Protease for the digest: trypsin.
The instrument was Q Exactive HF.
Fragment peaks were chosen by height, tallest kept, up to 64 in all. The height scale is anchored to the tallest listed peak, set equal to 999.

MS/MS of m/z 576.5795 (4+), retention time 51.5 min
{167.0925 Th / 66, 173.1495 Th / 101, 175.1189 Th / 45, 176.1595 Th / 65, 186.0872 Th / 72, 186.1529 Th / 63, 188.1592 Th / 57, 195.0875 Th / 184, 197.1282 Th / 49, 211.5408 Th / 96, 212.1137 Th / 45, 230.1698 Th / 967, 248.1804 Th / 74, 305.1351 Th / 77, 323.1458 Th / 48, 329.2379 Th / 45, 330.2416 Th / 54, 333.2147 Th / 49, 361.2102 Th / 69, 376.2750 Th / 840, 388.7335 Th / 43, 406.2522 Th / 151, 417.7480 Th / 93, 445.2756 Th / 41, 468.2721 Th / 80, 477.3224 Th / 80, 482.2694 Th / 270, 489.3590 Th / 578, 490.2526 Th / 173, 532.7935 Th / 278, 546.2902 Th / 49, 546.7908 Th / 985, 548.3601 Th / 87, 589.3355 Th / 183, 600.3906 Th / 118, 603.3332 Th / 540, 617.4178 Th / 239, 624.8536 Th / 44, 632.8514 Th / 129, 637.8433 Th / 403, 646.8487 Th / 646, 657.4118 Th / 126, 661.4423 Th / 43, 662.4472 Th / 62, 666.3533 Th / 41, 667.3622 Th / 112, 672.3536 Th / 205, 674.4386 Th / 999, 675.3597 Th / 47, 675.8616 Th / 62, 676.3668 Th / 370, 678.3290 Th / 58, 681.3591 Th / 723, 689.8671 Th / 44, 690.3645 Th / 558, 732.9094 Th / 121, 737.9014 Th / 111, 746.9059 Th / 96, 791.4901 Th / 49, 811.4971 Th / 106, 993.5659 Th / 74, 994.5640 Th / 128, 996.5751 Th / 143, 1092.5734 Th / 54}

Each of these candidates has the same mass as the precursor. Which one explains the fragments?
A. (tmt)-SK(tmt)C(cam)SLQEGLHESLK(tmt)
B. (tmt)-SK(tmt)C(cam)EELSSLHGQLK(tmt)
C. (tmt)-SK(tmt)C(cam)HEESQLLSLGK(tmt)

B

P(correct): 99%
Fragment annotation:
376.2750 y1
489.3590 y2
617.4178 y3
674.4386 y4
811.4971 y5
406.2522 y5++
417.7480 b3++
482.2694 b4++
1092.5734 b5
546.7908 b5++
603.3332 b6++
646.8487 b7++
690.3645 b8++
746.9059 b9++
600.3906 y3-NH3
657.4118 y4-NH3
637.8433 b7-H2O++
681.3591 b8-H2O++
737.9014 b9-H2O++
167.0925 int HG-CO
186.0872 int GQ
195.0875 int HG
323.1458 int HGQ
230.1698 tag ion